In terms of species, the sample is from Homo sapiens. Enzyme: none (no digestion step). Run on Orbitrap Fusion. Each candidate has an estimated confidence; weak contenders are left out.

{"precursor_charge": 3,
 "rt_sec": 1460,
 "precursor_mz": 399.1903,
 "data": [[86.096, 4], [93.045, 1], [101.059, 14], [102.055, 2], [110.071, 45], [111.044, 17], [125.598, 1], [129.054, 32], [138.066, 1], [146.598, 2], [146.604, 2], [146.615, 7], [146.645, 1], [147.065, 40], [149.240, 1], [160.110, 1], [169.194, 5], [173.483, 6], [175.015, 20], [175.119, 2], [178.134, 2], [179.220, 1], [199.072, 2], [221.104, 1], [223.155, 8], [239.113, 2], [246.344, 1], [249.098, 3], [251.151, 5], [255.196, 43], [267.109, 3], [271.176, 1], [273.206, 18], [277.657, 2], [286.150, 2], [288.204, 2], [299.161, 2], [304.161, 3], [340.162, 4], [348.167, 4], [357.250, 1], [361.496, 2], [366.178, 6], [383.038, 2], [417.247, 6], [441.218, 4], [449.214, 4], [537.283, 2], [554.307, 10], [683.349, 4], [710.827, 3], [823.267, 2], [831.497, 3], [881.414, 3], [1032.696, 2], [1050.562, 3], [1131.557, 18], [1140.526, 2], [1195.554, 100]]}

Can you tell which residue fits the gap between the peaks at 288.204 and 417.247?
Measured gap 129.043 versus residue mass 129.043: a match to glutamate (E).

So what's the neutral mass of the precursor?
The calculation (m/z − 1.00728) × 3 returns 1194.549 Da.

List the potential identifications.
1. HLDM(ox)EHERL	very strong

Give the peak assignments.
{"imm(L/I)": 86.096, "imm(E)": 102.055, "imm(H)": 110.071, "a2": 223.155, "b2": 251.151, "y2-NH3": 271.176, "y4^2+": 277.657, "y2": 288.204, "b3-H2O": 348.167, "b3": 366.178, "y3": 417.247, "b4-CH4SO": 449.214, "y4-NH3": 537.283, "y4": 554.307, "y5": 683.349, "y7-CH4SO": 881.414, "p": 1195.554}

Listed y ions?
y2, y3, y4 and y5.